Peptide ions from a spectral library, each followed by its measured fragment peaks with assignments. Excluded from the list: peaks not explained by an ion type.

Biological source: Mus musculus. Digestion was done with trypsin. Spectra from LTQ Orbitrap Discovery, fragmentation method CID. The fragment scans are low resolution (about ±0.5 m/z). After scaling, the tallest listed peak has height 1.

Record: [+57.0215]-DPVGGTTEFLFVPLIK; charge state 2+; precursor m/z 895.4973
470.1/0.150 (y4);
483.3/0.130 (b5);
716.4/0.234 (y6);
796.4/0.054 (b8-18);
809.3/0.082 (y15(2+));
961.4/0.177 (b9);
976.5/0.166 (y8);
1221.4/0.182 (b11);
1307.7/0.052 (y11);
1320.4/1.000 (b12);
1321.3/0.060 (b12 13C);
1421.4/0.206 (y13)
Reliability: 0.90